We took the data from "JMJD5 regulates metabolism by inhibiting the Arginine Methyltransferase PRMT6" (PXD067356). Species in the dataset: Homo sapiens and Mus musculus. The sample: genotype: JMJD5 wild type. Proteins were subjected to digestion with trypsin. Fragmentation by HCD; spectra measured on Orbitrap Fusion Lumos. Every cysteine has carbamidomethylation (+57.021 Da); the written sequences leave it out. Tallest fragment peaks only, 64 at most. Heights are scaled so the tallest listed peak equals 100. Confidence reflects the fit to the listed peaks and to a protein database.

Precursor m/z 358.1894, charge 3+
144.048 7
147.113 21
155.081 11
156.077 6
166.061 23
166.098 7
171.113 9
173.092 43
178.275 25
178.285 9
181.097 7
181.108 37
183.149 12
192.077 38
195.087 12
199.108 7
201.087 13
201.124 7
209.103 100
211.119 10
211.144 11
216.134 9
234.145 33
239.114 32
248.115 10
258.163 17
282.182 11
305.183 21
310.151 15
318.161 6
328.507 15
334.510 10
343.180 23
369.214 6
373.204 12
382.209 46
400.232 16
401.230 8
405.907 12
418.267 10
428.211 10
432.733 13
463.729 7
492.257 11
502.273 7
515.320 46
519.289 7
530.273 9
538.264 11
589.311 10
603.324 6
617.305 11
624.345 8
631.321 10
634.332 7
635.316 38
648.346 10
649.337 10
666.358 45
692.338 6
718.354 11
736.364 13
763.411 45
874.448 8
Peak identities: 147.113 = y1 | 234.145 = y2 | 519.289 = y4 | 666.358 = y5 | 763.411 = y6 | 382.209 = y6²⁺ | 432.733 = y7²⁺ | 334.510 = y8³⁺ | 209.103 = b2 | 310.151 = b3 | 463.729 = b8²⁺ | 216.134 = y2-H2O | 173.092 = y3-H2O²⁺ | 648.346 = y5-H2O | 649.337 = y5-NH3 | 373.204 = y6-H2O²⁺ | 492.257 = y8-H2O²⁺ | 181.108 = a2 | 171.113 = int TP-CO | 181.097 = int TP-H2O | 199.108 = int TP | 211.119 = int HT-CO | 239.114 = int HT | 401.230 = int PFR | 530.273 = int PFRE | 617.305 = int PFRES
Proposed sequence: AHTPFRESK
How sure: secure
Competing matches: none found
Modifications: none | Chemical formula: C47H73N15O14 | Calculated monoisotopic mass: 1071.5461 Da | Precursor error: +0.2 ppm | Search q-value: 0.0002 | Residues the ladder does not order: R6-E7